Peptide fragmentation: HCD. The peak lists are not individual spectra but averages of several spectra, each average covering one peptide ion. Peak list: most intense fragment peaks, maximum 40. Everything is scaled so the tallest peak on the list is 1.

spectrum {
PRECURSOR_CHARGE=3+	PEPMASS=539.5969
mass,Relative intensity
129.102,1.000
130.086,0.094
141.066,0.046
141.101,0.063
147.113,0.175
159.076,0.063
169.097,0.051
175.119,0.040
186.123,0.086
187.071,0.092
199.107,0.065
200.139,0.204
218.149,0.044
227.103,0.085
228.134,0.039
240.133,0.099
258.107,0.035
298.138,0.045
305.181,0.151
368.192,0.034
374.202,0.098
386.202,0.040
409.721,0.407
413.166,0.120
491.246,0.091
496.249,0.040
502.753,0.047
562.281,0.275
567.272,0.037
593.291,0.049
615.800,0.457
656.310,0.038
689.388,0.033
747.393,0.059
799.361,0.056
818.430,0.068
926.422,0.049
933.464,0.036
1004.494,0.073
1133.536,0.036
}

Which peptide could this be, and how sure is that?
1. ADAKPEADAK(cm)AADSAK (99%)

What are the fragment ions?
129.102 -> y1-H2O+, 562.281 -> y6+, 200.139 -> y2-H2O+, 147.113 -> y1+, 305.181 -> y3+, 413.166 -> internal PEAD, 130.086 -> y1-NH3+, 187.071 -> b2+, 491.246 -> y5+, 159.076 -> a2+, 298.138 -> b6-NH3++, 218.149 -> y2+, 386.202 -> b4+, 258.107 -> b3+, 368.192 -> b4-H2O+

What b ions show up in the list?
b2, b3 and b4.

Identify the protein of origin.
FKBP-type peptidyl-prolyl cis-trans isomerase FkpA (fkpA, P45523), residues 254 to 269.

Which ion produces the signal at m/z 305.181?
What appears at m/z 305.181 is y3+, namely the last 3 residues (SAK), charge 1+.

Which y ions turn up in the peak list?
y1, y2, y3, y5 and y6.